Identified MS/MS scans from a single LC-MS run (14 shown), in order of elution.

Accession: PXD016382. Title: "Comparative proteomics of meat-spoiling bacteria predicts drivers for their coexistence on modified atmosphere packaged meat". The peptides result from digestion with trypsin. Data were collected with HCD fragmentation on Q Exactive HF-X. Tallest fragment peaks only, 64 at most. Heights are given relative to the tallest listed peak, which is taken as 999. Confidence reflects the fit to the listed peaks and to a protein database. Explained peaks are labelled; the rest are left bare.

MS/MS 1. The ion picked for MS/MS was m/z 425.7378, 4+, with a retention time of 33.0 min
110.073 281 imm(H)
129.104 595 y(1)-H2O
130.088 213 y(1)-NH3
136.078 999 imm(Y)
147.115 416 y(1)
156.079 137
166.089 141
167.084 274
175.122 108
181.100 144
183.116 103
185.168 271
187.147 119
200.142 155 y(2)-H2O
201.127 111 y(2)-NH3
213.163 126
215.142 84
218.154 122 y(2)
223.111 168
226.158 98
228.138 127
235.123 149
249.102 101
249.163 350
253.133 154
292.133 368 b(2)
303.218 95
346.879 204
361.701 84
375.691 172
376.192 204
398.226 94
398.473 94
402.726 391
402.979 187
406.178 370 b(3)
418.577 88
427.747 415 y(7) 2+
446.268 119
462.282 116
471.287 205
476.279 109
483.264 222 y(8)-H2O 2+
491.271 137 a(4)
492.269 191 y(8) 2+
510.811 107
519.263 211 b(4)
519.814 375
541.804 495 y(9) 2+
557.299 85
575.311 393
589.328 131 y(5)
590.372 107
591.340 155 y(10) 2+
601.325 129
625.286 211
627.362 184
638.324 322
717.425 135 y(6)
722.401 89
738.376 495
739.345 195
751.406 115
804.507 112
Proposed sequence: YQNLVVEHKEELAK
P(correct): 99%
Formula: C76H122N20O24
Matched intensity: 43%
Bonds covered: 10 of 13
Precursor neutral mass: 1698.922 Da

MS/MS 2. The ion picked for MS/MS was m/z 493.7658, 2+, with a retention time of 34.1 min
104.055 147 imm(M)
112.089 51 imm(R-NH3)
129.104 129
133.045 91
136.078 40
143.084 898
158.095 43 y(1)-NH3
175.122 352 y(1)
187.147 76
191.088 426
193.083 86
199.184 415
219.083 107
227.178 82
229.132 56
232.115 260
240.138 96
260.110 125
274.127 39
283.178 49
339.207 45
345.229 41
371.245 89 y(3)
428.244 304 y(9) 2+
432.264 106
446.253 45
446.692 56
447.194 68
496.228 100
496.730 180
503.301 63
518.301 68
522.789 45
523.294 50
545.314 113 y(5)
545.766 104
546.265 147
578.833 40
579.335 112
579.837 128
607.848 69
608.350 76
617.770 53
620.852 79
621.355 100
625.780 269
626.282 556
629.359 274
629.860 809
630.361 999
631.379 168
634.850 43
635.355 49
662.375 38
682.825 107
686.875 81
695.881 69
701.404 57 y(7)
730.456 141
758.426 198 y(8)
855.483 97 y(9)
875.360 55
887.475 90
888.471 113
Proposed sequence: MPGGVSSPVR
P(correct): 90%
Formula: C41H71N13O13S
Matched intensity: 14%
Bonds covered: 6 of 9
Precursor neutral mass: 985.517 Da
Probable co-eluting peptide: SMTLRPEGTASVAR [z=3] - b(2) 219.083 | y(3) 345.229 | y(4) 432.264 | y(5) 503.301 | y(9) 887.475

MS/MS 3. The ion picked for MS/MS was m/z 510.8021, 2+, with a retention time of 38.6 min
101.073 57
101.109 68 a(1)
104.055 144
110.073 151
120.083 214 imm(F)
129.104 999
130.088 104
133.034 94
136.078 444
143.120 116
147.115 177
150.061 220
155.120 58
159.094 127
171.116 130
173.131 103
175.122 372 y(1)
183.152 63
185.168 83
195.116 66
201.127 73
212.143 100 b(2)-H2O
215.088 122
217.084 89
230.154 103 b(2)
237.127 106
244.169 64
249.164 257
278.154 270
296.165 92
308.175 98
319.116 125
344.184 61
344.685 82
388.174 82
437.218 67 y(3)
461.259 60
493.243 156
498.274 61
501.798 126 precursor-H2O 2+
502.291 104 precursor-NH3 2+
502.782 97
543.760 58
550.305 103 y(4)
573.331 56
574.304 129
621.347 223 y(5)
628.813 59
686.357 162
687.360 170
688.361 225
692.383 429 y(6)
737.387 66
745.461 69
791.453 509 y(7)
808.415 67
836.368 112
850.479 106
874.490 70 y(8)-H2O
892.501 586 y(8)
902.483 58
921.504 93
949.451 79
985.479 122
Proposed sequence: KTVAAIFDR
P(correct): 99%
Formula: C46H77N13O13
Matched intensity: 32%
Bonds covered: 7 of 8
Precursor neutral mass: 1019.590 Da

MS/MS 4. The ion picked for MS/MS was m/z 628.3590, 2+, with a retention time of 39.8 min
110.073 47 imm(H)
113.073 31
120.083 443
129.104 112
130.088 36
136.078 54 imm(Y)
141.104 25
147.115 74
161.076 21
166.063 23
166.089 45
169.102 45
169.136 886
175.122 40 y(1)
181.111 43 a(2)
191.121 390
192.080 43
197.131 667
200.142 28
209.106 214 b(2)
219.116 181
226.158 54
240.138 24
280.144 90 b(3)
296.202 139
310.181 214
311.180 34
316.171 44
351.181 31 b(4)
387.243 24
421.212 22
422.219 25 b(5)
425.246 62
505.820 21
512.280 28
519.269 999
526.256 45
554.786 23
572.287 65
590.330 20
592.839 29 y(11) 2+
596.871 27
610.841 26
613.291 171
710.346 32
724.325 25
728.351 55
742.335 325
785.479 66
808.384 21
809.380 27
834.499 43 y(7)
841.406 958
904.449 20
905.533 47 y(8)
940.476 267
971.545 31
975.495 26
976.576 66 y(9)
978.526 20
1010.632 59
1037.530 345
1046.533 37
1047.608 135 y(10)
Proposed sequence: AHAAAYVLNAVR
P(correct): 90%
Formula: C56H90N18O15
Matched intensity: 10%
Bonds covered: 6 of 11
Precursor neutral mass: 1254.703 Da
Probable co-eluting peptide: FAPVVESSEYK [z=2] - y(1) 147.115 | b(2) 219.116 | y(2) 310.181 | b(3) 316.171 | y(4) 526.256 | y(5) 613.291 | y(6) 742.335 | y(7) 841.406 | y(8) 940.476 | y(9) 1037.530

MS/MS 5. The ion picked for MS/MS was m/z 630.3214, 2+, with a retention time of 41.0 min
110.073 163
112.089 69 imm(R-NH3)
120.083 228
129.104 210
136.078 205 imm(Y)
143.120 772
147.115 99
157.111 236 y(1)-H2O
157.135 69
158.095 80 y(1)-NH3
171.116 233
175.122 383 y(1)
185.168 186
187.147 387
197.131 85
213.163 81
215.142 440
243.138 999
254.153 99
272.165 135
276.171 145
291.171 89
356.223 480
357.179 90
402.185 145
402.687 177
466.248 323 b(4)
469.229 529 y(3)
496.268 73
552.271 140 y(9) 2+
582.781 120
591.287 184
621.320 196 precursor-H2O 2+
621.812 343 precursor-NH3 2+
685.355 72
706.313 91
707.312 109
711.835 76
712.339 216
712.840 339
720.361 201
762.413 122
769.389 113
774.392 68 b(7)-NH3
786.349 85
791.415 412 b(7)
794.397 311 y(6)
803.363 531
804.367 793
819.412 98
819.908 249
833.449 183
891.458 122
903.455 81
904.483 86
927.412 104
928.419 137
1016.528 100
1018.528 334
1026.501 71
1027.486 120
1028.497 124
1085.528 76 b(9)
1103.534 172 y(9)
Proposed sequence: RPPDLPDYMR
P(correct): 90%
Formula: C55H86N16O16S
Matched intensity: 26%
Bonds covered: 4 of 9
Precursor neutral mass: 1258.628 Da

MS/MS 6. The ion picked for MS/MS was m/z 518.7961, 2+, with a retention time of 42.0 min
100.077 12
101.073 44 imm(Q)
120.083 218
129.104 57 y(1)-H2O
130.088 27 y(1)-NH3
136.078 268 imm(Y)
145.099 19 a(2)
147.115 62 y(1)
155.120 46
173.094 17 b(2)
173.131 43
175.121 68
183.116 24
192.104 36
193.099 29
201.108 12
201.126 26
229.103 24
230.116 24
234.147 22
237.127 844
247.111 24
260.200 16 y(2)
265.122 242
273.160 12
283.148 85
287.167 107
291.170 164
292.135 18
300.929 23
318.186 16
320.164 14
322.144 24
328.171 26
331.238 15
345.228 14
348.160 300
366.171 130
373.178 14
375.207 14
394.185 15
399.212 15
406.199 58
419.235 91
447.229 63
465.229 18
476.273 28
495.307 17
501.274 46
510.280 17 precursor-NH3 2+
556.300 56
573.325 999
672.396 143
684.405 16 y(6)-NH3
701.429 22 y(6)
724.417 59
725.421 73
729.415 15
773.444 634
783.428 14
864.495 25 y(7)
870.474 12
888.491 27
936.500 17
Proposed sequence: ATYQVDVLK
P(correct): 90%
Formula: C47H77N11O15
Matched intensity: 10%
Bonds covered: 4 of 8
Precursor neutral mass: 1035.578 Da

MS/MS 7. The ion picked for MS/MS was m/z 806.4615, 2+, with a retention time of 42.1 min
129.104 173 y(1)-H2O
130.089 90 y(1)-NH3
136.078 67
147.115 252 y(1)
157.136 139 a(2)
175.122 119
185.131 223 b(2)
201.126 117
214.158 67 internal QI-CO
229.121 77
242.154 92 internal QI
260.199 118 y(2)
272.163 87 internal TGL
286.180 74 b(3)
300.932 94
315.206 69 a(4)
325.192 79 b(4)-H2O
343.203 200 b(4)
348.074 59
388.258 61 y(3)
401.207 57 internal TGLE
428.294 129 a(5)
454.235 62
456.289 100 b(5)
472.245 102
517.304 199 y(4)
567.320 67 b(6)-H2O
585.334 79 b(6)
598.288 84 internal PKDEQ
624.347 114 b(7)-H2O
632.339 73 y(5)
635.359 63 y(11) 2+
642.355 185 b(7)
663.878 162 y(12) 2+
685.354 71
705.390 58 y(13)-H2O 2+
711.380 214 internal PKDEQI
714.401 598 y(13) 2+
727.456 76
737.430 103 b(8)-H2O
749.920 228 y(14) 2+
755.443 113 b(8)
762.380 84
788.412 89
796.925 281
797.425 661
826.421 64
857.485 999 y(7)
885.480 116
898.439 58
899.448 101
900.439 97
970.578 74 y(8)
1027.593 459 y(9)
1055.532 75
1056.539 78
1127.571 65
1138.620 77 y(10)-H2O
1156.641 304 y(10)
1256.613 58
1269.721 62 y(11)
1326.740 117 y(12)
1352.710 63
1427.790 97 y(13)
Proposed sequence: IATGLEGLPKDEQIK
P(correct): 99%
Formula: C71H122N18O24
Matched intensity: 71%
Bonds covered: 13 of 14
Precursor neutral mass: 1610.908 Da

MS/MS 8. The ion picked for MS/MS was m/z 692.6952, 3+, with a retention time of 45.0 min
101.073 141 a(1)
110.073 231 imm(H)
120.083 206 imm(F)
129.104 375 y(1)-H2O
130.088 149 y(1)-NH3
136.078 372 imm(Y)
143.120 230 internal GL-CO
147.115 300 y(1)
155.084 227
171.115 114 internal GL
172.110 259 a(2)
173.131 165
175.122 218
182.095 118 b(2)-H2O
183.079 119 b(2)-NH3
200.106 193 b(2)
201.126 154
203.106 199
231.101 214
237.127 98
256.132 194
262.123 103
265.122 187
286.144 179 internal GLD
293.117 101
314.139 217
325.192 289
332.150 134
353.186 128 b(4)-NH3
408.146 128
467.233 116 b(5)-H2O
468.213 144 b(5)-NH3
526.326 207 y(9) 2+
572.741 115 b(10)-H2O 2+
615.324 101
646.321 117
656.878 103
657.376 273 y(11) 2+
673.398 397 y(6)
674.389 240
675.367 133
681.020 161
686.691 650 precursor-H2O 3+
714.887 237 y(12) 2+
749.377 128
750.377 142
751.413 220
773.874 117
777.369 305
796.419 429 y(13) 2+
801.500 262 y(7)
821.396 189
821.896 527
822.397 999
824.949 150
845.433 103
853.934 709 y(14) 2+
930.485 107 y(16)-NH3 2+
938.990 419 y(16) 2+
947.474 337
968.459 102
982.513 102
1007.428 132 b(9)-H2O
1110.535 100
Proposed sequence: QAGLDYDFDHIKPTNTLK
P(correct): 90%
Formula: C93H142N24O30
Matched intensity: 51%
Bonds covered: 9 of 17
Precursor neutral mass: 2075.064 Da

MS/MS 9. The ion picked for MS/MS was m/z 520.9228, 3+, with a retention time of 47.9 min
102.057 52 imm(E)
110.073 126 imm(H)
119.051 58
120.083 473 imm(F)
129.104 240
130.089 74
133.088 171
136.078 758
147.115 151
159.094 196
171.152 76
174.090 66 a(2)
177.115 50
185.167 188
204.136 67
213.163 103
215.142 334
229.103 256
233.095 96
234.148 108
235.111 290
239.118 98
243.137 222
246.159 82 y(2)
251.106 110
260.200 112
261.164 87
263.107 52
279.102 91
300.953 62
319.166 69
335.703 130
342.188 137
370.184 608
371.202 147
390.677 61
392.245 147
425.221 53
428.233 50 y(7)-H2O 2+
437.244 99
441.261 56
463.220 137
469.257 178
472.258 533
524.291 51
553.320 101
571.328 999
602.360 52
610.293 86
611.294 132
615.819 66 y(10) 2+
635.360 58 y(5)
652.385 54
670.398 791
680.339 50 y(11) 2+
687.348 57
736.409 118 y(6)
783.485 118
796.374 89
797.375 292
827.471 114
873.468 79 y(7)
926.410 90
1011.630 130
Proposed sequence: NSEDEIHTLFEAR
P(correct): 90%
Formula: C66H101N19O25
Matched intensity: 11%
Bonds covered: 6 of 12
Precursor neutral mass: 1559.747 Da

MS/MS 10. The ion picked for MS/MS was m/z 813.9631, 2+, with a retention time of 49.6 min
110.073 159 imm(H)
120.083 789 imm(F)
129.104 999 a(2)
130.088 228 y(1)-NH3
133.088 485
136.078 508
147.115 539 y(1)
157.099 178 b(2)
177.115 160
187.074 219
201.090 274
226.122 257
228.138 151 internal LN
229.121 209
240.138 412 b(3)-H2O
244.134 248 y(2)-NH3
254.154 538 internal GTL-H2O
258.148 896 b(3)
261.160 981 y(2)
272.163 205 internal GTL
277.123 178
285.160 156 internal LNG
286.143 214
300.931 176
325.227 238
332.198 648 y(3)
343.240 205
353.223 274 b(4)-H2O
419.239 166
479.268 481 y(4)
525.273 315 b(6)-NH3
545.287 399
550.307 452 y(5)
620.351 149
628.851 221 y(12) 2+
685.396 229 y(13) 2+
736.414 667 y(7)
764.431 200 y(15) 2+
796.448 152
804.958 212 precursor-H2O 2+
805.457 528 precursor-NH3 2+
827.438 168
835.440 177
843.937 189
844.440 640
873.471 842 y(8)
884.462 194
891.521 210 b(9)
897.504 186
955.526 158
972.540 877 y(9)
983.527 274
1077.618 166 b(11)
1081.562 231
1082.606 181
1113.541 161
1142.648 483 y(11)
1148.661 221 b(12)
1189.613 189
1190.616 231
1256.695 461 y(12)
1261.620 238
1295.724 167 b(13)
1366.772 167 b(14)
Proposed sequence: VGTLNGIVHSVAFANK
P(correct): 99%
Formula: C73H119N21O21
Matched intensity: 66%
Bonds covered: 13 of 15
Precursor neutral mass: 1625.912 Da

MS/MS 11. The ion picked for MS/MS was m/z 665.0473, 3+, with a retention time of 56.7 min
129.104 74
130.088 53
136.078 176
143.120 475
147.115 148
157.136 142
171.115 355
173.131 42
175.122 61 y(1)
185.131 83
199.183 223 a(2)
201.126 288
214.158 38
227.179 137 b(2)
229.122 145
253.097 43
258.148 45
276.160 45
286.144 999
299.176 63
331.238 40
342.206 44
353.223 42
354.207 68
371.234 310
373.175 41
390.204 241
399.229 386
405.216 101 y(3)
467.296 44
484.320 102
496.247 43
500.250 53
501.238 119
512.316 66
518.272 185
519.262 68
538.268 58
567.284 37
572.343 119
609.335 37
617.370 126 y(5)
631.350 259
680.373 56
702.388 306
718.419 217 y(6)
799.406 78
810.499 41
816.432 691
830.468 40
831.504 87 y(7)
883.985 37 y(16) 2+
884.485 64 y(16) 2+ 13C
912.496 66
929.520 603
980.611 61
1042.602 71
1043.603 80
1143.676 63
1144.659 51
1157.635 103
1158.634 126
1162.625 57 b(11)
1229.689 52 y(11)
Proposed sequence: LLATIHDPETALTVLTER
P(correct): 90%
Formula: C88H149N23O29
Matched intensity: 13%
Bonds covered: 7 of 17
Precursor neutral mass: 1992.120 Da
Probable co-eluting peptide: GLDILNALQNEK [z=2] - y(1) 147.115 | b(2) 171.115 | y(2) 276.160 | b(3) 286.144 | y(3) 390.204 | b(4) 399.229 | b(5) 512.316 | y(5) 631.350 | y(6) 702.388 | y(7) 816.432 | y(8) 929.520 | y(9) 1042.602 | y(10) 1157.635

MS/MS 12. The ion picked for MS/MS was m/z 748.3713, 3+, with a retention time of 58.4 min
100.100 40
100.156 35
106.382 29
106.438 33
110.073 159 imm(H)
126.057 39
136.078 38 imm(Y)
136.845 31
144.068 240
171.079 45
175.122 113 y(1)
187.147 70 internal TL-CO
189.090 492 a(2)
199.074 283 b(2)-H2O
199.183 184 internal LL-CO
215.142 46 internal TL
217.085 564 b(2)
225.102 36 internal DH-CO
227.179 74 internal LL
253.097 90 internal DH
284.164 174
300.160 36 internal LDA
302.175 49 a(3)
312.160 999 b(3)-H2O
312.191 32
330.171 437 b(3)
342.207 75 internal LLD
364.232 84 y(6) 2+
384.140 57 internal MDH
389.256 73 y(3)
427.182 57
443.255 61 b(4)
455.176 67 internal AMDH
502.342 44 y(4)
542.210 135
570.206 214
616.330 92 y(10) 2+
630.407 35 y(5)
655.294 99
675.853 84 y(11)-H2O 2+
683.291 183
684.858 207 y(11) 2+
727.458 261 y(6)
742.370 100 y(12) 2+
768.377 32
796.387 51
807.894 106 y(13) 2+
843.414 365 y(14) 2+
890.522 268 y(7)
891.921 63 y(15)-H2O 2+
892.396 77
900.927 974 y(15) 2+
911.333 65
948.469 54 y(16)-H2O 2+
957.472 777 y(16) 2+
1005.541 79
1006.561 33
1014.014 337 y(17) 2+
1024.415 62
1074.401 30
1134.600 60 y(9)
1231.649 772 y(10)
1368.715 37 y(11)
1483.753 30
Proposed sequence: DTLLDAMDHPEDYPQLTIR
P(correct): 99%
Formula: C97H151N25O34S
Matched intensity: 83%
Bonds covered: 15 of 18
Precursor neutral mass: 2242.092 Da

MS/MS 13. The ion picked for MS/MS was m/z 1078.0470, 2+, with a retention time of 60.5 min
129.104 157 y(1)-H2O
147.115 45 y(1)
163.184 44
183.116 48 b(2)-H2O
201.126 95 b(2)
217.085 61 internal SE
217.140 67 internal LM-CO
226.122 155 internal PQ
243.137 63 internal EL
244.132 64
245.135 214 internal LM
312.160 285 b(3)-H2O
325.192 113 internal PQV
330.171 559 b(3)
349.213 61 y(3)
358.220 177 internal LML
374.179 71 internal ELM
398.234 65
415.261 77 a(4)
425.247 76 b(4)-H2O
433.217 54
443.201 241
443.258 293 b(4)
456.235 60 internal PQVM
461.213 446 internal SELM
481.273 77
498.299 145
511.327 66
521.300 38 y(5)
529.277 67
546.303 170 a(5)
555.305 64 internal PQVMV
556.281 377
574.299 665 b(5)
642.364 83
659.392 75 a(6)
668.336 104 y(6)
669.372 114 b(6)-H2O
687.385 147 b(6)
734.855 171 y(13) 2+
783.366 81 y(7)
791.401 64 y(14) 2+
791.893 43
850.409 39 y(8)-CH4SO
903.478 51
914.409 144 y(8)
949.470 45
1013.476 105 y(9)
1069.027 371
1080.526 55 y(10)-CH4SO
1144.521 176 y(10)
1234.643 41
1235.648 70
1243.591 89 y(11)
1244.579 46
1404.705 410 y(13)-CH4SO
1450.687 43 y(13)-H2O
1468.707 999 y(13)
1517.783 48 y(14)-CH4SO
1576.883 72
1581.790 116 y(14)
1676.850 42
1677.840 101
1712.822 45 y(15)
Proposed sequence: ISELMLPQVMVMDM[Oxidation]TATTK
P(correct): 99%
Formula: C91H159N21O30S4
Matched intensity: 77%
Bonds covered: 14 of 18
Precursor neutral mass: 2154.079 Da

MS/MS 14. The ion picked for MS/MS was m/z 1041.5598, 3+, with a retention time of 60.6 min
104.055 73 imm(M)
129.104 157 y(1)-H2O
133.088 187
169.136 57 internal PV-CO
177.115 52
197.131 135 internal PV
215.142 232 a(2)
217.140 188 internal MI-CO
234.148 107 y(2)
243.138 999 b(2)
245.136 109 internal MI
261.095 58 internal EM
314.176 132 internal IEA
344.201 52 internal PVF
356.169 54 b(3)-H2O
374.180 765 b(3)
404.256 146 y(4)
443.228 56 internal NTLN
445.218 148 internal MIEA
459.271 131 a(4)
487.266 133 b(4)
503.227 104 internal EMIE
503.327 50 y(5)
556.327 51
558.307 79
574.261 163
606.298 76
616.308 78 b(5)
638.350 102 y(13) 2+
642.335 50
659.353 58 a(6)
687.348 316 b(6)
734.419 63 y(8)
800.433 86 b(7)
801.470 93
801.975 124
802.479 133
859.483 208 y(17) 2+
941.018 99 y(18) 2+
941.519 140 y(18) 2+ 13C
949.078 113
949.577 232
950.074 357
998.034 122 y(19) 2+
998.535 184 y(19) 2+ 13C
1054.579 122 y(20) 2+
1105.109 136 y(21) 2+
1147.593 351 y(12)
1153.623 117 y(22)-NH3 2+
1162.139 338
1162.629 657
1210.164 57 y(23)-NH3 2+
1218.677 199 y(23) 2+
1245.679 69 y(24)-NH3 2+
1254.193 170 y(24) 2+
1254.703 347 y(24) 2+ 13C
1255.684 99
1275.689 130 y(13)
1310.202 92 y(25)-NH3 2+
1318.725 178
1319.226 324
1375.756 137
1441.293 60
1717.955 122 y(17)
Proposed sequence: LEMIEAINTLNYPVFVKPANMGSSVGISK
P(correct): 99%
Formula: C140H228N34O42S2
Matched intensity: 67%
Bonds covered: 17 of 28
Precursor neutral mass: 3121.658 Da